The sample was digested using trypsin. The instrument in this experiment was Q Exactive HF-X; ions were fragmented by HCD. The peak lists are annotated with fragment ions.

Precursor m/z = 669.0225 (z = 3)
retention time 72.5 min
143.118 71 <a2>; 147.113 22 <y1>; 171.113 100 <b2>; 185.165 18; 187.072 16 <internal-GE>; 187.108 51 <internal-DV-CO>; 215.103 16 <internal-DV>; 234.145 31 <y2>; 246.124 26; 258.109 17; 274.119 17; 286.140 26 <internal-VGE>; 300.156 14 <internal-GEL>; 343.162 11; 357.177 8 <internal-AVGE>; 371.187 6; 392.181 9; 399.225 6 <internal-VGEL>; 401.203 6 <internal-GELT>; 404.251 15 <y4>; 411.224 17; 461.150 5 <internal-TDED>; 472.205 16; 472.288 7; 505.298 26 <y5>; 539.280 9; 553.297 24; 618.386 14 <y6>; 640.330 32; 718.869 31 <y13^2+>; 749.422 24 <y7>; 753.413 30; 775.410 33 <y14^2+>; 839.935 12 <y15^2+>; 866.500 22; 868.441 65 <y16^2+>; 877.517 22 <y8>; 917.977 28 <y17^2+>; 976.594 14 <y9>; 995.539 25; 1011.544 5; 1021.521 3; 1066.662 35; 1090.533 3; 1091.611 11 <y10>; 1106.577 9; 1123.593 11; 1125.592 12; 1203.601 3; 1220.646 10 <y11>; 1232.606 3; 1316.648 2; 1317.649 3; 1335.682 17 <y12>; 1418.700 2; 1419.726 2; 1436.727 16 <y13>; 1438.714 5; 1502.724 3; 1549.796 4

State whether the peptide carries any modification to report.
No, nothing to report.

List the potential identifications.
VAVGELTDEDVKMITGLSK
Match confidence: confident

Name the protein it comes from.
DNA replication licensing factor MCM2 (Mcm2, P97310), residues 451 to 469.

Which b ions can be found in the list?
b2.